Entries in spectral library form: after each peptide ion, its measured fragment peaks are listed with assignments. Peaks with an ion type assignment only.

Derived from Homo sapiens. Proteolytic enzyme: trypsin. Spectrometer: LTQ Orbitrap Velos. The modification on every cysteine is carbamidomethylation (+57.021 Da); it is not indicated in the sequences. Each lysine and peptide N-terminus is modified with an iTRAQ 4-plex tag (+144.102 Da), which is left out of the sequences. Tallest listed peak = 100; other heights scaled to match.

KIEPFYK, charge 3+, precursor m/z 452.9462
[120.081,16](immonium F) [136.076,15](immonium Y) [209.157,45](b1^2) [217.134,22](internal PF-CO) [245.129,10](internal PF) [265.699,21](b2^2)
[291.216,97](y1) [330.222,100](b3^2) [349.704,13](y4^2) [378.747,39](b4^2) [417.308,10](b1) [446.944,9](prec-H2O^3)
[601.348,55](y3) [659.436,19](b3) [698.401,84](y4) [809.433,9](y5-H2O)
Reliability: good, 90%

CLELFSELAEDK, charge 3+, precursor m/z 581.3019
[102.055,10](immonium E) [120.081,66](immonium F) [199.072,8](internal SE-H2O) [217.083,10](internal SE) [291.215,100](y1) [305.139,7](b1)
[406.243,34](y2) [418.224,14](b2) [517.274,15](y3-H2O) [535.285,35](y3) [547.268,48](b3) [606.321,48](y4)
[660.351,62](b4) [719.407,13](y5) [807.421,17](b5) [876.439,15](b6-H2O)
Reliability: firm, 99%

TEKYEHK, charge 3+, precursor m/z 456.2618
[110.072,49](immonium H) [291.217,100](y1) [428.277,75](y2) [450.260,43](prec-H2O^3) [470.257,52](b5^2) [496.795,45](y5^2)
[561.317,33](y6^2) [720.382,33](y4)
Reliability: firm, 99%

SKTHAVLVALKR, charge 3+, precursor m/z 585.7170
[110.071,12](immonium H) [175.119,26](y1) [362.722,6](b4-H2O^2) [365.759,5](y5^2) [371.727,55](b4^2) [407.246,100](b5^2)
[422.301,8](y6^2) [456.781,77](b6^2) [471.835,6](y7^2) [507.354,5](y8^2) [513.322,37](b7^2) [560.402,11](y3)
[562.855,8](b8^2) [579.714,12](prec-H2O^3) [631.438,39](y4) [713.483,5](y5-NH3) [730.507,47](y5) [813.482,7](b5)
[826.566,5](y6-NH3) [843.593,50](y6) [942.660,21](y7) [1013.697,11](y8)
Reliability: firm, 99%

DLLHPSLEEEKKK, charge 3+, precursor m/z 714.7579
[110.071,10](immonium H) [145.108,3](intact tag) [235.119,7](internal HP) [260.136,16](b1) [291.215,9](y1) [345.227,3](a2)
[373.221,19](b2) [418.308,6](y3^2) [458.309,12](a3) [482.829,6](y4^2) [486.305,46](b3) [547.354,6](y5^2)
[563.414,4](y2) [595.369,17](a4) [611.873,3](y6^2) [623.364,17](b4) [668.417,6](y7^2) [702.925,4](y8-H2O^2)
[709.089,4](prec-NH3^3) [711.931,11](y8^2) [751.452,8](y9-H2O^2) [760.457,100](y9^2) [819.982,8](y10-H2O^2) [828.986,14](y10^2)
[835.609,4](y3) [885.533,2](y11^2) [886.028,3](y11^2 iso1) [942.070,2](y12^2)
Reliability: firm, 99%

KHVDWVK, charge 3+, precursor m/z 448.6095
[110.070,18](immonium H) [145.107,10](intact tag) [159.090,12](immonium W) [209.139,8](internal HV-CO) [237.133,6](internal HV) [277.684,19](b2^2)
[291.213,25](y1) [384.731,100](b4^2) [417.304,7](b1) [442.605,5](prec-H2O^3) [464.261,6](y6^2) [477.771,10](b5^2)
[526.367,7](a2) [554.362,25](b2) [559.333,4](y3-NH3) [576.359,78](y3) [691.385,57](y4) [768.457,8](b4)
[790.453,11](y5)
Reliability: firm, 99%